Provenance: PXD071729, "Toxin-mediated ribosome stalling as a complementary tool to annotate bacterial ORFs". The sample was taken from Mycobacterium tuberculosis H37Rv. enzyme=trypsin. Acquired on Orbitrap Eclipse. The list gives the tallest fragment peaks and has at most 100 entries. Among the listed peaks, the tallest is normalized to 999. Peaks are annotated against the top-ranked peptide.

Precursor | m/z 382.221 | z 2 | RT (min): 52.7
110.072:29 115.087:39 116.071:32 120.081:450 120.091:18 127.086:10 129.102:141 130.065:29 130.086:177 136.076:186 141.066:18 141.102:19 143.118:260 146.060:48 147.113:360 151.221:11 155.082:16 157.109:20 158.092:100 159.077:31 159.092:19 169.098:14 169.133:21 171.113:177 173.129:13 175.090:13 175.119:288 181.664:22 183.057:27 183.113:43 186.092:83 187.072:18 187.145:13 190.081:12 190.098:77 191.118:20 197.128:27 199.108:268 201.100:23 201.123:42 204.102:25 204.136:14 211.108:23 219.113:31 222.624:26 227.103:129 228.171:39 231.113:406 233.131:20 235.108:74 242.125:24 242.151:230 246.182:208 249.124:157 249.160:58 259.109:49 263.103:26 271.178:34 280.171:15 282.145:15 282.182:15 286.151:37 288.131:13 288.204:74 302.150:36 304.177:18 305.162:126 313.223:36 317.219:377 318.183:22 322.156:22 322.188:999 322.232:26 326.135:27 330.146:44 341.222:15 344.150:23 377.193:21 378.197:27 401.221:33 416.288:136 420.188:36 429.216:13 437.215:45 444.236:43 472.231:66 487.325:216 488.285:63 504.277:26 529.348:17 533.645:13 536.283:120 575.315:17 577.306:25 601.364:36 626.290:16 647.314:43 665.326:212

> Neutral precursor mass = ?
762.427 Da, from (m/z − 1.00728) × 2.

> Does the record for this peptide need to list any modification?
No, nothing to report.

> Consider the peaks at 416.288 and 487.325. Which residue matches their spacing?
A difference of 71.037 is observed; it matches alanine (A), residue mass 71.037.

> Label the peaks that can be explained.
{"y1": 147.113, "y2": 246.182, "y3": 317.219, "y4": 416.288, "y5": 487.325, "y1-H2O": 129.102, "y1-NH3": 130.086, "y2-H2O": 228.171, "b2-H2O": 259.109, "b3-H2O": 330.146, "b4-H2O": 429.216, "a2": 249.124, "internal-AVA": 242.151, "internal-FAV": 318.183, "internal-AVAV": 341.222, "imm F": 120.081}

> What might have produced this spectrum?
EFAVAVK
Confidence: 95%